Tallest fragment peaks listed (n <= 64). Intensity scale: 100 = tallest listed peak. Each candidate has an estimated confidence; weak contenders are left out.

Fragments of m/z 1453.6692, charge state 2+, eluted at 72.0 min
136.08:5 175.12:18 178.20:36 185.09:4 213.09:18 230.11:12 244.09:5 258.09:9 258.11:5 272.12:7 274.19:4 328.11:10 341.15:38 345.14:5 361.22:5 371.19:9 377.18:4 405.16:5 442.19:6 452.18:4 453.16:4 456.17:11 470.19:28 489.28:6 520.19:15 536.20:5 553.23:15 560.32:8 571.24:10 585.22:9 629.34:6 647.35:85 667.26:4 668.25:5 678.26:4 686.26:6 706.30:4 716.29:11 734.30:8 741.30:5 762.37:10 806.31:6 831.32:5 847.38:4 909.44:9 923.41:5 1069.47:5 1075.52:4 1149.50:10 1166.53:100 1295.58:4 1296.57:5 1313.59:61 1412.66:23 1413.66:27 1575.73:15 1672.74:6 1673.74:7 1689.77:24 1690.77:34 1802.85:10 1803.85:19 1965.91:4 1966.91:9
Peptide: VGVDPDQETYINYVFPC[Carbamidomethyl]FDSAQSVR
Match confidence: almost certain, 99%
Lower-ranked matches: nothing close
Intensity explained: 84%
Cleavages seen: 17 of 24
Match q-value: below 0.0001
Measured neutral mass: 2905.324 Da
Peak annotations:
- immonium Y, 136.08
- y1+, 175.12
- internal DP-CO, 185.09
- internal DP, 213.09
- internal QE-CO, 230.11
- internal DQ, 244.09
- internal PC[Carbamidomethyl], 258.09
- internal QE, 258.11
- internal GVD, 272.12
- y2+, 274.19
- internal DPD, 328.11
- internal PDQ, 341.15
- y3+, 361.22
- b4+, 371.19
- internal NYV, 377.18
- internal FPC[Carbamidomethyl], 405.16
- internal DPDQ, 456.17
- internal PDQE, 470.19
- y4+, 489.28
- internal PC[Carbamidomethyl]FD, 520.19
- y5+, 560.32
- internal PDQET, 571.24
- y6-H2O+, 629.34
- y6+, 647.35
- internal PC[Carbamidomethyl]FDSA, 678.26
- internal PDQETY, 734.30
- y7+, 762.37
- y8+, 909.44
- b9-H2O+, 923.41
- y9+, 1069.47
- y10-NH3+, 1149.50
- y10+, 1166.53
- y11-H2O+, 1295.58
- y11-NH3+, 1296.57
- y11+, 1313.59
- y12+, 1412.66
- y12+ iso1, 1413.66
- y13+, 1575.73
- y14-NH3+, 1672.74
- y14-NH3+ iso1, 1673.74
- y14+, 1689.77
- y14+ iso1, 1690.77
- y15+, 1802.85
- y15+ iso1, 1803.85
- y16+, 1965.91
- y16+ iso1, 1966.91

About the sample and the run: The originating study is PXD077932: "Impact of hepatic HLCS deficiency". The sample analysed here came from Mus musculus. Sample conditions: run type: fraction series; material: liver; genotype: Hlcs floxed; time: 24 h fasted; tmt mix: eGFP-injected control and iCre-injected Hlcs liver knockout; fraction: 16. The proteins underwent trypsin digestion. The fragmentation method was HCD, and the measurements were made on Orbitrap Fusion Lumos.